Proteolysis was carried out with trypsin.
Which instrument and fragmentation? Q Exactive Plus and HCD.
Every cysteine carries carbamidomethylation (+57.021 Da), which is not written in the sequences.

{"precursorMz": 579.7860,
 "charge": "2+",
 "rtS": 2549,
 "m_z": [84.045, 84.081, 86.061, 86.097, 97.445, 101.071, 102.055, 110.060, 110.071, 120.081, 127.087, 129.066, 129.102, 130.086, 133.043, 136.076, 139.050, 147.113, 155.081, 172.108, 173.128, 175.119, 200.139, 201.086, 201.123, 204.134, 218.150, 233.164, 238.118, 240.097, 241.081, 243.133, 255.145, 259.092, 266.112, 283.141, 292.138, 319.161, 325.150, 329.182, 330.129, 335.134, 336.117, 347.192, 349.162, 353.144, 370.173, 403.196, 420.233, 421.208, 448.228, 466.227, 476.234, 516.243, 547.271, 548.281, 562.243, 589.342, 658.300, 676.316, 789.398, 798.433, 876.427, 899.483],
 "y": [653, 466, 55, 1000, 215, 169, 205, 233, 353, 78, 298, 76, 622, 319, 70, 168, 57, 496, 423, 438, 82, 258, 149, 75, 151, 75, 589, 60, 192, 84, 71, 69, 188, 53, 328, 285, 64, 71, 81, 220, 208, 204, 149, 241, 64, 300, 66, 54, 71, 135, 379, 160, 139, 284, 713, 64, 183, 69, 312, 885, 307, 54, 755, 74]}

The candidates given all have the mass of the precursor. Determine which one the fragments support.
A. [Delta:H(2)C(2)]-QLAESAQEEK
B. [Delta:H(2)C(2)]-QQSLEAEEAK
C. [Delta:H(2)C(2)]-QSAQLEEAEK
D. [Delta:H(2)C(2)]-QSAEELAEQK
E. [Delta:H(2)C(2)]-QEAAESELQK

Option: B; peptide: [Delta:H(2)C(2)]-QQSLEAEEAK. How many b and y ions match? 2 for A, 11 for B, 4 for C, 2 for D and 2 for E.

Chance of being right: 0.85
Peaks accounted for: immonium E-H2O (84.045), immonium K-NH3 (84.081), immonium L/I (86.097), immonium Q (101.071), immonium E (102.055), a1 (127.087), y1-H2O (129.102), y1-NH3 (130.086), y1 (147.113), b1 (155.081), y2-H2O (200.139), int(EA) (201.086), y2-NH3 (201.123), y2 (218.150), int(EE-H2O) (241.081), int(LE) (243.133), a2 (255.145), int(EE) (259.092), b2-NH3 (266.112), b2 (283.141), y3-H2O (329.182), int(EAE) (330.129), y3 (347.192), b3-NH3 (353.144), b3 (370.173), b4-NH3 (466.227), y4 (476.234), y5 (547.271), y6-H2O (658.300), y6 (676.316), y7 (789.398), y8 (876.427)